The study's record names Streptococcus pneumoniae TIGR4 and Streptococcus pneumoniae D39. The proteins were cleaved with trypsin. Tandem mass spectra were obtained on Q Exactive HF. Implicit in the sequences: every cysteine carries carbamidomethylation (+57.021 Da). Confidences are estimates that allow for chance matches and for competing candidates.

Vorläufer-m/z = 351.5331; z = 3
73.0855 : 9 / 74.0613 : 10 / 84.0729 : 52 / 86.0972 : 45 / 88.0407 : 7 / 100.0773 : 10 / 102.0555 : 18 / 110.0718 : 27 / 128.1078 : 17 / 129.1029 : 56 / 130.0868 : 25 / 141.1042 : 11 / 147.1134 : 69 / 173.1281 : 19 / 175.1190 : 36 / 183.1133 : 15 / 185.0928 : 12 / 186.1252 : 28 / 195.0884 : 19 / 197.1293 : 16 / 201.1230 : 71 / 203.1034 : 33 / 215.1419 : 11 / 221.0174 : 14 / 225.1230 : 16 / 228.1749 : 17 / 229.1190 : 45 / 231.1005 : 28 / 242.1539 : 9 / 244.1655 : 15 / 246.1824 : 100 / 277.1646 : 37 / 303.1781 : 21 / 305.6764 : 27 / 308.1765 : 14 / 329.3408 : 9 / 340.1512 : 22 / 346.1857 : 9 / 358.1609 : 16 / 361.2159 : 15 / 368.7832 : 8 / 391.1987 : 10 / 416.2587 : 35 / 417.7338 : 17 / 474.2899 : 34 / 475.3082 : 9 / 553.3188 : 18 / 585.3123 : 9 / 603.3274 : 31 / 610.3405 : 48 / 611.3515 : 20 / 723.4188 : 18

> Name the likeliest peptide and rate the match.
1. VTELGHIQR: near certain

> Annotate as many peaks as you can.
T immonium = 74.0613, L/I immonium = 86.0972, E immonium = 102.0555, H immonium = 110.0718, a2 = 173.1281, y1 = 175.1190, b2-18 = 183.1133, b2 = 201.1230, y4^2+ = 277.1646, y2 = 303.1781, y5^2+ = 305.6764, y3 = 416.2587, y7-18^2+ = 417.7338, y4 = 553.3188, y5 = 610.3405, y6 = 723.4188

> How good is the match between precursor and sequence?
The calculated value is m/z 351.5331, and the resulting error is 0.0 ppm.

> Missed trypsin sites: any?
Zero missed sites.

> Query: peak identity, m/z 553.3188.
The peak at m/z 553.3188 belongs to y4, i.e. the last 4 residues (HIQR), charge 1+.

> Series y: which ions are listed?
y1, y2, y3, y4, y5 and y6.